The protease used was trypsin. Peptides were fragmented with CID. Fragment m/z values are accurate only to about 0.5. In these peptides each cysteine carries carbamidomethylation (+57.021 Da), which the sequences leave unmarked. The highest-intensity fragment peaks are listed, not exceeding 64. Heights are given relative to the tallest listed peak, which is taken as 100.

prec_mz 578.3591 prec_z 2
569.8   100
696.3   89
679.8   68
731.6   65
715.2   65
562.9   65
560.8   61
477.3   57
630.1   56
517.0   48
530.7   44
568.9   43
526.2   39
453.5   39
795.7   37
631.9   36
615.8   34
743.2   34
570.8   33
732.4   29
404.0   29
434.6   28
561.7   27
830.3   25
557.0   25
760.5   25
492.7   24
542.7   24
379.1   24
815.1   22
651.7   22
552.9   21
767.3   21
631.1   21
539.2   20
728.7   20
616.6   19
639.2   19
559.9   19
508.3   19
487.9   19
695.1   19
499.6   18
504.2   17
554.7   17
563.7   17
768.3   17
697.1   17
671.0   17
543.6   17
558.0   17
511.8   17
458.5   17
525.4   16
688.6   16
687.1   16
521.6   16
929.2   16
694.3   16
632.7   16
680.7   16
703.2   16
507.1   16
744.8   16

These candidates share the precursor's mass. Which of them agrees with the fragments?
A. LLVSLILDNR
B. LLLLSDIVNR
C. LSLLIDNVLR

A: LLVSLILDNR. In terms of matched b and y ions, the counts are 9 for A, 6 for B and 2 for C.

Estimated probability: 0.99
Labelled peaks: 630.1 -> y(5), 517.0 -> y(4), 568.9 -> precursor-H2O 2+, 526.2 -> b(5), 743.2 -> y(6), 404.0 -> y(3), 830.3 -> y(7), 631.1 -> y(5) 13C, 639.2 -> b(6)